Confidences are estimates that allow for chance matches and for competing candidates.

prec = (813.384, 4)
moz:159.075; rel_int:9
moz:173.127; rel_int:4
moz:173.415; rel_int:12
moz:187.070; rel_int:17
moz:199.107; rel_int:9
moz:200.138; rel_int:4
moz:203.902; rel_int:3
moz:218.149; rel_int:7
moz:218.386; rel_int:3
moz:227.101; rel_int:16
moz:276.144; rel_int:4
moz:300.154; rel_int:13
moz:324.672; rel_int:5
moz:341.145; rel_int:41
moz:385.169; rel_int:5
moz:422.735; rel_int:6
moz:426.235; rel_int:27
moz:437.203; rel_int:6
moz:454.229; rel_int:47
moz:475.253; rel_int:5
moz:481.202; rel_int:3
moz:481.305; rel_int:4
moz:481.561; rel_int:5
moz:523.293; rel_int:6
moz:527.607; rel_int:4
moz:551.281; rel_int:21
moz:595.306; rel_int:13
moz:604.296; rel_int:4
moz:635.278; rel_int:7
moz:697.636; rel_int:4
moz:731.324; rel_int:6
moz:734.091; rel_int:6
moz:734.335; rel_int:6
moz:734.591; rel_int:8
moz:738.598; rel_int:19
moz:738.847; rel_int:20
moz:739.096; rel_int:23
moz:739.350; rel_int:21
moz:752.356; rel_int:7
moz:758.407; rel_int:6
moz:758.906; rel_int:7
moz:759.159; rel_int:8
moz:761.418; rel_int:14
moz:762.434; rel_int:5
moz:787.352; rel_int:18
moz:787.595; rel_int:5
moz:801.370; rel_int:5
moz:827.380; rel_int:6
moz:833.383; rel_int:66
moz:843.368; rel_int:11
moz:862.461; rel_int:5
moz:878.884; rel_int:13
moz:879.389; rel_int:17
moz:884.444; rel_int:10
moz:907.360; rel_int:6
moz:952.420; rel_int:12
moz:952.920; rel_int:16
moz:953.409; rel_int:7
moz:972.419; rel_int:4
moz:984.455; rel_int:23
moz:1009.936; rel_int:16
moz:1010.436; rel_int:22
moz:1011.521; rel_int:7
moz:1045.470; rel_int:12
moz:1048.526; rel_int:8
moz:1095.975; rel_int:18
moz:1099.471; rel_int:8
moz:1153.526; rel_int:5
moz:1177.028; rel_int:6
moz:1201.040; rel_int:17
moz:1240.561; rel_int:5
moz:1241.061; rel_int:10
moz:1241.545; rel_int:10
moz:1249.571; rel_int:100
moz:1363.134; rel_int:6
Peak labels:
y2 +AK: 218.149
y4 +QE: 475.253
y6 +NY: 752.356
y8 +C[Carboxymethyl]K[Carboxymethyl]: 1099.471
y13^2: 843.368
y14^2 +A: 878.884
y15^2 +F: 952.420
y15^3: 635.278
y16^2 +D: 1009.936
y18^2 +TA: 1095.975
y20^2 +PL: 1201.040
y21^2 +P: 1249.571
y21^3: 833.383
y23^2 +NL: 1363.134
y25^3 +PE: 984.455
y25^4: 738.598
b2 +DA: 187.070
b3 +I: 300.154
y2-18: 200.138
y21-18^2: 1240.561
a2: 159.075
int(PE-28): 199.107
int(PE): 227.101
int(PEN): 341.145
int(IPEN): 454.229
int(PENLP): 551.281
int(PPLTAD): 595.306
y25^4 M+1: 738.847
y25^4 M+2: 739.096
y25^4 M+3: 739.350
y14^2 M+1: 879.389
y15^2 M+1: 952.920
y16^2 M+1: 1010.436
y21-18^2 M+1: 1241.061
Sequences that fit:
1. DAIPENLPPLTADFAEDKDVC[Carboxymethyl]K[Carboxymethyl]NYQEAK: leaning, 70%
Observed mass: 3249.507 Da

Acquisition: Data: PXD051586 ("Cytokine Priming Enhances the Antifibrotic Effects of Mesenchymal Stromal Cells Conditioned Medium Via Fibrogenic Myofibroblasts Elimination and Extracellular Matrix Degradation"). The sample under study is from Homo sapiens. Sample details: strain: adipose-derived mesenchymal stromal cells; material: conditioned medium; treatment: none (resting); extract: proteins retained on 3 kDa filter. Protease: trypsin. Instrument: Orbitrap Fusion.